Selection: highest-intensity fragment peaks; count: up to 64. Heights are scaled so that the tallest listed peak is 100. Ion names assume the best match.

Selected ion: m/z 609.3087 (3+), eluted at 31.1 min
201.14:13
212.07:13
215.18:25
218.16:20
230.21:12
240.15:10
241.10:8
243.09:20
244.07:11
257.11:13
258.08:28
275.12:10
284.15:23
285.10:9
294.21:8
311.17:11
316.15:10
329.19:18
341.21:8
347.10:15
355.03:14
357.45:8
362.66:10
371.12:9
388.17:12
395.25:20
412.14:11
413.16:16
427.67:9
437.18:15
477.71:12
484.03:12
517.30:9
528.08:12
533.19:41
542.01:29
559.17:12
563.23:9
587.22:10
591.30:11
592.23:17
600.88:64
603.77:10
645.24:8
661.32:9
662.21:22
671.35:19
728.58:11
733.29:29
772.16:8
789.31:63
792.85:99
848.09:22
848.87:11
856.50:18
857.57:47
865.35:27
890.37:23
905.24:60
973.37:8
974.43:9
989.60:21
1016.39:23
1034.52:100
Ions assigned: y2 +QK 275.12 | y3 +L 388.17 | y4 +E 517.30 | y5 +Q 645.24 | y8 +TQV 973.37 | y13++ 772.16 | b3 +PGE 284.15 | b4 +G 341.21 | b6 +VF 587.22 | b7++ +H 362.66 | b9++ +ET 477.71 | b10++ +Q 542.01 | b11++ +V 591.30 | y2-H2O 257.11 | b10-H2O++ or b10-NH3++ 533.19
Leading candidate: PGEGVFHETQVQELQK
Match confidence: 99%
Competing matches: n/a
Mods: none | Theoretical neutral mass: 1824.9006 Da | Error: +2.0 ppm | Share of listed intensity explained: 16% | Bonds covered: 11 of 15 | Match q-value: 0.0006

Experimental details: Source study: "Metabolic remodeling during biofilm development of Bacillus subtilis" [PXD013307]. The sample is from Bacillus subtilis subsp. subtilis NCIB 3610 = ATCC 6051 = DSM 10. Recorded for this sample: strain: NCIB 3610; material: pellicle biofilm cells; time: 28 h. For digestion, trypsin was used. The spectra were recorded with HCD fragmentation. The fragment scans are low resolution (about ±0.5 m/z).